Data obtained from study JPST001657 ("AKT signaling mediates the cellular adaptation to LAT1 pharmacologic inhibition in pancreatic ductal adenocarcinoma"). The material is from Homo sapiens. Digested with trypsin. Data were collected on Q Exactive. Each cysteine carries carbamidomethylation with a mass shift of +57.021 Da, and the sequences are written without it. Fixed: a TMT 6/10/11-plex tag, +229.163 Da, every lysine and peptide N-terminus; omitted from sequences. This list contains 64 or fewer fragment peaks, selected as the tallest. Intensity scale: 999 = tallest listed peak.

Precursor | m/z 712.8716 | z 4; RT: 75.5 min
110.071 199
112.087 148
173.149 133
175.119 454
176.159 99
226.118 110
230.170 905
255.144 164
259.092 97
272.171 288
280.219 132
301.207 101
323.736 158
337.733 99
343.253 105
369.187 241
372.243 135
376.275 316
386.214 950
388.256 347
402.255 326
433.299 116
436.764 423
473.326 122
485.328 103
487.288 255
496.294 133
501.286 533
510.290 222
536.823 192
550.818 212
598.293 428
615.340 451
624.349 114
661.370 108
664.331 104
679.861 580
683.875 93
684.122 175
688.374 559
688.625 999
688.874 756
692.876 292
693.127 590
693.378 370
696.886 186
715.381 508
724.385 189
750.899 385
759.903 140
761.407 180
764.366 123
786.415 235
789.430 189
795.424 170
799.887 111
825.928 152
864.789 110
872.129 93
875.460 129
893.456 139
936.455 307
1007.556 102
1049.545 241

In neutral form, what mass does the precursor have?
The value is 2847.457 Da, the product of (m/z − 1.00728) and 4.

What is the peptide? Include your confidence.
* KSES(ph)EVEEAAAIIAQRPDNPR [95%]

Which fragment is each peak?
112.087 [imm. R-NH3] | 175.119 [y1+] | 230.170 [intact tag] | 255.144 [y2-NH3+] | 259.092 [int EE] | 272.171 [y2+] | 337.733 [b2++] | 369.187 [y3-NH3+] | 386.214 [y3+] | 402.255 [b3++] | 436.764 [b4-H3PO4++] | 501.286 [b5-H3PO4++] | 550.818 [b6-H3PO4++] | 598.293 [y5+] | 615.340 [b7-H3PO4++] | 661.370 [y12++] | 664.331 [b7++] | 679.861 [b8-H3PO4++] | 688.374 [p-H3PO4++++] | 688.625 [p-H3PO4++++ 13C] | 688.874 [p-H3PO4++++ 13C2] | 696.886 [y13++] | 715.381 [b9-H3PO4++] | 750.899 [b10-H3PO4++] | 761.407 [y14++] | 764.366 [b9++] | 786.415 [b11-H3PO4++] | 799.887 [b10++] | 825.928 [y15++] | 875.460 [y16++] | 936.455 [y8-NH3+] | 1049.545 [y9-NH3+]

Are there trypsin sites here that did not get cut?
Uncut after K1; total 1.

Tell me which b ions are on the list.
b2, b3, b7, b9 and b10.